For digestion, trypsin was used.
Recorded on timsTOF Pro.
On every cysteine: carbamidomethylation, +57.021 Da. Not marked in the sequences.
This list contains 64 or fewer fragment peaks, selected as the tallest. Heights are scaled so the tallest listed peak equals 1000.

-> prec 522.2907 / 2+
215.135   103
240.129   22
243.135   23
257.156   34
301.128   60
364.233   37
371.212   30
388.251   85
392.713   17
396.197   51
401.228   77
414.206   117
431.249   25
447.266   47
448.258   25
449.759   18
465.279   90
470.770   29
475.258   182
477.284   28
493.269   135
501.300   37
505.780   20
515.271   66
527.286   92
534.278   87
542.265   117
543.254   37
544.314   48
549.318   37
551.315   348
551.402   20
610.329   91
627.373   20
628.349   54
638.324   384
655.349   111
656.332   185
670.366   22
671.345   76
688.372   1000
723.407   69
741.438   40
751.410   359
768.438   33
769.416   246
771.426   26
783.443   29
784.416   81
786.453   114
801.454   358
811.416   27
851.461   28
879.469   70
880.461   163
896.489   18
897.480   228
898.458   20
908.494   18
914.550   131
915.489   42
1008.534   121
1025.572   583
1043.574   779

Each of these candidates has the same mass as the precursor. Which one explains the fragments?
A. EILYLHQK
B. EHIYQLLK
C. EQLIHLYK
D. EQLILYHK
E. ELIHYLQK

The peptide is ELIHYLQK (E).

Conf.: 0.99
Fragment annotation:
| m/z | ion |
|---|---|
| 388.251 | y3 +LQK |
| 551.315 | y4 +Y |
| 688.372 | y5 +H |
| 801.454 | y6 +I |
| 401.228 | y6(2+) |
| 914.550 | y7 +L |
| 243.135 | b2 +EL |
| 493.269 | b4 +IH |
| 656.332 | b5 +Y |
| 769.416 | b6 +L |
| 897.480 | b7 +Q |
| 257.156 | y2-H2O |
| 534.278 | y4-NH3 |
| 671.345 | y5-NH3 |
| 784.416 | y6-NH3 |
| 392.713 | y6-NH3(2+) |
| 475.258 | b4-H2O |
| 638.324 | b5-H2O |
| 751.410 | b6-H2O |
| 879.469 | b7-H2O |
| 880.461 | b7-NH3 |
| 215.135 | a2 |
| 465.279 | a4 |
| 1043.574 | p |
| 301.128 | int HY |
| 364.233 | int LIH |
| 542.265 | int HYLQ |